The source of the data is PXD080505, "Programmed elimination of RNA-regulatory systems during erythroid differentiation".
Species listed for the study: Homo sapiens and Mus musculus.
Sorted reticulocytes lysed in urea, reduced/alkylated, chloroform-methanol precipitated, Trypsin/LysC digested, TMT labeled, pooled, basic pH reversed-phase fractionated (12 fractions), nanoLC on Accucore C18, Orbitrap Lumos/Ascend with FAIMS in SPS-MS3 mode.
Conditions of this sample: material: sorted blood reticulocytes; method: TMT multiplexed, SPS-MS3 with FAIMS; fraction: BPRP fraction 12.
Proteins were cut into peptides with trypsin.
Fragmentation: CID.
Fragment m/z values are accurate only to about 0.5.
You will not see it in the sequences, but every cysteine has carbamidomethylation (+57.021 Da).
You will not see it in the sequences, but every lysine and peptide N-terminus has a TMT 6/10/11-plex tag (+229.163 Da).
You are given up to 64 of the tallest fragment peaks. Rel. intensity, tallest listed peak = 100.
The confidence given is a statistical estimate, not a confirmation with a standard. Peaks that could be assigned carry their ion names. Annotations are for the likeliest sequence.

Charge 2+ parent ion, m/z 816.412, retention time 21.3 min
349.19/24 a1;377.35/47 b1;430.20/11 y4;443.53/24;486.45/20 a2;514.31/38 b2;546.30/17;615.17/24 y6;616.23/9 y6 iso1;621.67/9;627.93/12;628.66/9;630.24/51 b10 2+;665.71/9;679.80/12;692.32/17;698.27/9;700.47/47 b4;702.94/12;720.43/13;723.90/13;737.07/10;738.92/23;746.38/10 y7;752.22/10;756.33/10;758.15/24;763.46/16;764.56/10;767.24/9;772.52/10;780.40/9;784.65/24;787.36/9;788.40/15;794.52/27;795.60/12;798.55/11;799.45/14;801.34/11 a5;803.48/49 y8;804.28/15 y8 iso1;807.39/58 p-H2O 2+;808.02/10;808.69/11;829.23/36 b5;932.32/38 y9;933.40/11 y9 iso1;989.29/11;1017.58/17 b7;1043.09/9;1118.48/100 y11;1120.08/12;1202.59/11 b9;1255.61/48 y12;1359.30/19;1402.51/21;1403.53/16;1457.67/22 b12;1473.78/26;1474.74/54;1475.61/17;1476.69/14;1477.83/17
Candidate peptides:
  FHGEEGMGQGVVR (0.99)
Modifications: only the fixed ones; Monoisotopic mass: 1630.8089 Da; Share of listed intensity explained: 52%; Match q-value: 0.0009; Observed mass: 1630.809 Da; Stretches of unproven order: G3-E4, G8-Q9